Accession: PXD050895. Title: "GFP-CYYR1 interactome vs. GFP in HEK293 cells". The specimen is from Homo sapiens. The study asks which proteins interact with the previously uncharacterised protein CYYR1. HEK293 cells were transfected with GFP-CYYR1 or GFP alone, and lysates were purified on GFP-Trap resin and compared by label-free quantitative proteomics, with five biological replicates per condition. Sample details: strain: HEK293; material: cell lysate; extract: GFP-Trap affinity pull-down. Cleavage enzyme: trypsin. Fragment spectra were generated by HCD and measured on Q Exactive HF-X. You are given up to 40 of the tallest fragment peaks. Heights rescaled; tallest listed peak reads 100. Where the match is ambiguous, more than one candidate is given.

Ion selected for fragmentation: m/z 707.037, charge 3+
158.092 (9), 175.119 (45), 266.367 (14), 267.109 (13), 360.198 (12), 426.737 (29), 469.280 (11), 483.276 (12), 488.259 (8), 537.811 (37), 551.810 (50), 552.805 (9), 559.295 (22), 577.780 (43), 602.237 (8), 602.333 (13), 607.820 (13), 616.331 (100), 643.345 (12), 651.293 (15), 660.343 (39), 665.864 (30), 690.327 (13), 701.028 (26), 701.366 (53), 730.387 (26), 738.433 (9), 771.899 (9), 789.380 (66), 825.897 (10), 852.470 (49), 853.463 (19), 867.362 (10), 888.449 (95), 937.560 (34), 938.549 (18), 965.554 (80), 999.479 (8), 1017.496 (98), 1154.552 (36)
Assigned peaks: 616.331: b(11)++; 1017.496: y(9); 888.449: y(8); 965.554: b(9); 789.380: y(7); 701.366: parent-NH3+++; 551.810: b(10)++; 852.470: b(8); 175.119: y(1); 577.780: y(10)++; 660.343: y(6); 1154.552: y(10); 937.560: a(9); 665.864: b(12)++; 426.737: b(8)++; 730.387: b(13)++; 701.028: parent-H2O+++; 559.295: y(5); 267.109: internal HE; 607.820: b(11)-NH3++; 483.276: b(9)++; 360.198: y(3); 738.433: b(7); 158.092: y(1)-NH3; 771.899: b(14)-H2O++; 999.479: y(9)-H2O; 488.259: y(4)
Best match: VLRTPGNNLHEVETAQGQR (confidence 99%)
Modified residues: none
Molecular formula: C88H147N31O30
Matched intensity: 84%
Protein's organism: Homo sapiens
Neutral mass: 2118.089 Da